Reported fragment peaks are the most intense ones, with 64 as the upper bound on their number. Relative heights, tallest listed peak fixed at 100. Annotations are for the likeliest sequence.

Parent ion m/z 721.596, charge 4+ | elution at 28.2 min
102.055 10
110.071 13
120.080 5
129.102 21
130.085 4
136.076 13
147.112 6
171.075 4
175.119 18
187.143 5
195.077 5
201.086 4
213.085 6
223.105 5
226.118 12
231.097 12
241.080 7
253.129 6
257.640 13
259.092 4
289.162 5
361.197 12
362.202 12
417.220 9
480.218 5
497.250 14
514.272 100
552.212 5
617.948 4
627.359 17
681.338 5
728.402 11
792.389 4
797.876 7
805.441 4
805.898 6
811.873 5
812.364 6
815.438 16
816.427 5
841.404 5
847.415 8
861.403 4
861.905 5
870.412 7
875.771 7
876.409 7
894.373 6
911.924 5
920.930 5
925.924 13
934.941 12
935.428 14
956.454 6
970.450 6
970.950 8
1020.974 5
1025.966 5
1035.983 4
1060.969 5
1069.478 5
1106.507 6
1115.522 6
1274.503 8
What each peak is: {"y1 +R": 175.119, "y2 +N": 289.162, "y3 +Q": 417.220, "y4 +P": 514.272, "y4++": 257.640, "y5 +L": 627.359, "y6 +T": 728.402, "y7 +S": 815.438, "y14++": 805.441, "y21+++": 792.389, "y23+++ +SY": 875.771, "b2 +EE": 259.092, "b11": 1274.503, "b15++": 870.412, "b16++ +E": 934.941, "b17++ +A": 970.450, "y4-NH3": 497.250, "b2-H2O": 241.080, "b14-H2O++": 811.873, "b14-NH3++": 812.364, "b15-H2O++": 861.403, "b15-NH3++": 861.905, "b16-H2O++": 925.924, "b18-H2O++": 1025.966, "b19-H2O++": 1069.478, "a1": 102.055, "a2": 231.097, "EA internal": 201.086, "PQ internal": 226.118, "immonium H": 110.071, "immonium Y": 136.076, "b17++ isotope": 970.950}
Sequence: EESYGGRDQHDRPLVEAESTLPQNR
How sure: 99%
Not ruled out: none
Modified residues: none
Elemental formula: C119H187N39O45
Bond coverage: 13 of 24
Precursor neutral mass: 2882.355 Da
Residues whose order the peaks leave open: S3-Y4, G5-D11, R12-V15

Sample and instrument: Recorded for this sample: run type: standard. Fragmentation technique: HCD. No biological sample was used; the peptides were synthesised.